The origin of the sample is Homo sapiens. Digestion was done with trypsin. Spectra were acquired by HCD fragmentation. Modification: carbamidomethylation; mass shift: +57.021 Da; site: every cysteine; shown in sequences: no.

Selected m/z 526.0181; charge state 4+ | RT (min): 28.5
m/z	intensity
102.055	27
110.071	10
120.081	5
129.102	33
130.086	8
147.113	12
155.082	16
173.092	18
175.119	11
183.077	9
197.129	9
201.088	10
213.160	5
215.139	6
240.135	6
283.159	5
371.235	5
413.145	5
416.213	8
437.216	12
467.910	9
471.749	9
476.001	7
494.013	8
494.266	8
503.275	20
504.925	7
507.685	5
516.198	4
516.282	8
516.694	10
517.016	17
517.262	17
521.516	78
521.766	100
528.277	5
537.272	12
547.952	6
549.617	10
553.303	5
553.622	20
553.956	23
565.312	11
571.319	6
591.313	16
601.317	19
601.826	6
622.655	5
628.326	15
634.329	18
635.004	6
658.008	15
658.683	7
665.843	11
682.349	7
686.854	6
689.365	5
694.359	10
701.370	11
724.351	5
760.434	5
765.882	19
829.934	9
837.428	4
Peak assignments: 102.055 [a1], 110.071 [imm. H], 120.081 [imm. F], 173.092 [a2], 175.119 [y1], 183.077 [b2-18], 201.088 [b2], 283.159 [y4(2+)], 416.213 [y6(2+)], 437.216 [y3], 467.910 [y11(3+)], 476.001 [y15(4+)], 521.516 [parent-18(4+)], 521.766 [parent-17(4+)], 528.277 [y8-18(2+)], 537.272 [y8(2+)], 553.303 [b5-18], 553.622 [y13(3+)], 553.956 [y13(3+) iso1], 565.312 [y4], 571.319 [b5], 591.313 [y14(3+)], 601.317 [y9(2+)], 634.329 [y15(3+)], 658.008 [y16(3+)], 665.843 [y10(2+)], 682.349 [b6-18], 694.359 [y5], 701.370 [y11(2+)], 765.882 [y12(2+)], 829.934 [y13(2+)]
Top hit: EAELKEAEKELHEKFDR (secure, 99%)
Modified residues: none
Chemical formula: C91H145N25O32
Theoretical neutral mass: 2100.0487 Da
Mass error: -2.6 ppm
Matched intensity: 64%
Protein's organism: Homo sapiens
Measured neutral mass: 2100.043 Da
Stretches of unproven order: E10-L11, F15-D16